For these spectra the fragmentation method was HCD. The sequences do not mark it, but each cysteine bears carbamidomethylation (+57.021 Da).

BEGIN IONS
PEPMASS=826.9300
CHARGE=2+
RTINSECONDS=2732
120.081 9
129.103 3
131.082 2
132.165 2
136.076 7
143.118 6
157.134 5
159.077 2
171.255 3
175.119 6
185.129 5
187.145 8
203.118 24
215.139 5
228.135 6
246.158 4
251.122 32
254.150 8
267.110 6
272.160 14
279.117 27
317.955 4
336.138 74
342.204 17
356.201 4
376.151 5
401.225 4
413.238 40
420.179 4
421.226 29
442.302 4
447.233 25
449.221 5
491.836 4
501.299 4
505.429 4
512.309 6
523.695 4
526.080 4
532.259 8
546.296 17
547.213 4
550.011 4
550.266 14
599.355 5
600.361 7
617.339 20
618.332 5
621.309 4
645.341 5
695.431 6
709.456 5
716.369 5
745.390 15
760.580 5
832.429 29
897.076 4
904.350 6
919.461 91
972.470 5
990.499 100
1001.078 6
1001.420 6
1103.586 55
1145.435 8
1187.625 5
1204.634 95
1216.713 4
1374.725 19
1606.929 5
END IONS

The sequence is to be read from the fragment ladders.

Precursor neutral mass is 1651.845 Da (m/z 826.9300, charge state 2+).

Beginning at water plus a proton (19.018), read the y ions from the C-terminus:
y1 175.119: +156.101 = R
y2 246.158: +71.039 = A
y4 447.233: +201.075 = possibly N + S
y5 546.296: +99.063 = V
y6 617.339: +71.043 = A
y7 745.390: +128.051 = Q
y8 832.429: +87.039 = S
y9 919.461: +87.032 = S
y10 990.499: +71.038 = A
y11 1103.586: +113.087 = L/I
y12 1204.634: +101.048 = T
y14 1374.725: +170.091 = possibly A + V, or G + L/I
From the final y ion to the whole peptide (MH+): 278.13 = possibly F + M

b series, N-terminal residue first, counted from a proton (1.007):
b2 279.117: +278.110 = possibly D + Y, or F + M
b3 336.138: +57.021 = G
b4 449.221: +113.083 = L/I
b5 550.266: +101.045 = T

These singly charged ions give only part of the sequence: <278.110>GLTLASSQAV<201.075>AR. Any L could be I.

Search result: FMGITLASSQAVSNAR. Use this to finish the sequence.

FM weighs 278.109, for the gap of 278.110.
SN weighs 201.075, for the gap of 201.075.
Peptide mass: 1651.835 Da (calculated).

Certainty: 0.99
Fragment assignments:
990.499: y10
1204.634: y12
919.461: y9
336.138: b3
1103.586: y11
251.122: a2
832.429: y8
421.226: a4
279.117: b2
447.233: y4
617.339: y6
1374.725: y14
546.296: y5
745.390: y7
272.160: GIT internal
550.266: b5
120.081: imm. F
532.259: b5-H2O
254.150: GIT-H2O internal
187.145: IT-CO internal
175.119: y1
215.139: IT internal
1187.625: y12-NH3
972.470: y10-H2O
157.134: LA-CO internal
185.129: LA internal
716.369: b7-H2O
449.221: b4
645.341: b6-H2O
246.158: y2
159.077: AS internal
131.082: AS-CO internal